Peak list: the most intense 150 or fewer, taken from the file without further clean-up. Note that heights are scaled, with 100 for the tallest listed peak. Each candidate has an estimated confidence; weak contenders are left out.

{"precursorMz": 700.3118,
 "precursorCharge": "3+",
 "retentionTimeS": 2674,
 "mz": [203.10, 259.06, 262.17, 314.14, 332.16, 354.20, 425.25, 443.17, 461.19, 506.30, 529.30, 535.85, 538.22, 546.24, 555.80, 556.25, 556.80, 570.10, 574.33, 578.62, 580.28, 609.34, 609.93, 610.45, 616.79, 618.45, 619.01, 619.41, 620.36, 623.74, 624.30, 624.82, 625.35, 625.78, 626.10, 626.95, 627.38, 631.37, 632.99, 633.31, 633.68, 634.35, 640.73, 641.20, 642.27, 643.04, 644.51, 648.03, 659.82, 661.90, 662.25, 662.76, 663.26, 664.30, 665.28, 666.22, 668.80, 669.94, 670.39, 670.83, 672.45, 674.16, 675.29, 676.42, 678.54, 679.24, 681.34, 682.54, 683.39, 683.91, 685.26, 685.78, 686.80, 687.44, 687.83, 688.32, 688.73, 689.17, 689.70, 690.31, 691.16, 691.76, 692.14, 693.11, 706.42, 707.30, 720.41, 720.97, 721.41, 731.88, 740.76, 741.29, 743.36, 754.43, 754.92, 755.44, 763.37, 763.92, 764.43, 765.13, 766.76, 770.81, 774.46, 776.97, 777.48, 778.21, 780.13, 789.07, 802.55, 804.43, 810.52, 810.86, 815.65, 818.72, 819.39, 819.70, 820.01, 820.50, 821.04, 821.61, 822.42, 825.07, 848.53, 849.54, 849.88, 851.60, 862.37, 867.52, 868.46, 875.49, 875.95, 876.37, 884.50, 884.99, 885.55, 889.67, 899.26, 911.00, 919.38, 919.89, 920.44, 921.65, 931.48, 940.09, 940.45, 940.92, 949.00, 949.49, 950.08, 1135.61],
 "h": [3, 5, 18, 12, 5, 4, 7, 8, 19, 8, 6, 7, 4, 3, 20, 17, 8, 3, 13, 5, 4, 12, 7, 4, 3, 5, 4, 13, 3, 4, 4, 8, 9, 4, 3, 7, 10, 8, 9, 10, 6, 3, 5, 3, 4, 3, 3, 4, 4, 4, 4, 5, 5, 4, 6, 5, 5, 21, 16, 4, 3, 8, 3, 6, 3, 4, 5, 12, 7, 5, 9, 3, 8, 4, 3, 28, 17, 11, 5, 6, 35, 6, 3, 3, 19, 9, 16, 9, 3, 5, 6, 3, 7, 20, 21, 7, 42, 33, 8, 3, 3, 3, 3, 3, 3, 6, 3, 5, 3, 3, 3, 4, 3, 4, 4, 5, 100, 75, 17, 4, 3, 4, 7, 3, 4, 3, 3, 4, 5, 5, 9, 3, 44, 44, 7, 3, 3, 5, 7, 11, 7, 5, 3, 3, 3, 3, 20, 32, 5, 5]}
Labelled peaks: nothing assigned
Proposed sequence: no confident match

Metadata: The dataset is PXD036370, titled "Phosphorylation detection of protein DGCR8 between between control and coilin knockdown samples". organism=Homo sapiens. Sample conditions: material: DGCR8 protein gel band; genotype: control; extract: in-gel tryptic digest. The digest was prepared with trypsin. Tandem mass spectra were obtained on Orbitrap Fusion by means of CID fragmentation. Fragment masses are of low resolution, good to about 0.5 m/z.